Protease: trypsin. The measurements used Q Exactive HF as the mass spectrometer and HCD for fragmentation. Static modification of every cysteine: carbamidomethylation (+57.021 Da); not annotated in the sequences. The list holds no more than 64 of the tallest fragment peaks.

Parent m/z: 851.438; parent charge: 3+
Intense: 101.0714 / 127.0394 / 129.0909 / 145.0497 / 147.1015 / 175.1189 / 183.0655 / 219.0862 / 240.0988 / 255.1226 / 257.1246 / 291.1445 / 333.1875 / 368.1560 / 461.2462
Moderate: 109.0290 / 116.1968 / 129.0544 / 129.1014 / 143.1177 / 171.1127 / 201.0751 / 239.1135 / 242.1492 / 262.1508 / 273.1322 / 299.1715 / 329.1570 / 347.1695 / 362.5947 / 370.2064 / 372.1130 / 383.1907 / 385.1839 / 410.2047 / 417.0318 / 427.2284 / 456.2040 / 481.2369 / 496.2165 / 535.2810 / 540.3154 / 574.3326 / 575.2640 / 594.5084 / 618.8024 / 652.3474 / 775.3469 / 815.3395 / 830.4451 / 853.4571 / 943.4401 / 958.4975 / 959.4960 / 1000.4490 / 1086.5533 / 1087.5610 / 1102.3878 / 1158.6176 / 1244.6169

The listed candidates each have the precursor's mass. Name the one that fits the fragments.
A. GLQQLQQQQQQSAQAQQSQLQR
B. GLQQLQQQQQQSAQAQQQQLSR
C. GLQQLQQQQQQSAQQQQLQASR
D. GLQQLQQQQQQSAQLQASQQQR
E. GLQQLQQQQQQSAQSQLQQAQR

C: GLQQLQQQQQQSAQQQQLQASR. b and y ions matched: 8 for A, 9 for B, 13 for C, 8 for D and 8 for E.

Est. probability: 0.99
Annotation: 175.1189: y1 | 262.1508: y2 | 333.1875: y3 | 461.2462: y4 | 574.3326: y5 | 830.4451: y7 | 958.4975: y8 | 1086.5533: y9 | 1244.6169: y11 | 171.1127: b2 | 299.1715: b3 | 427.2284: b4 | 540.3154: b5 | 535.2810: y9-NH3++ | 410.2047: b4-NH3 | 143.1177: a2 | 370.2064: int. LQQ | 385.1839: int. QQQ | 101.0714: immonium Q | 959.4960: y8 iso1 | 1087.5610: y9 iso1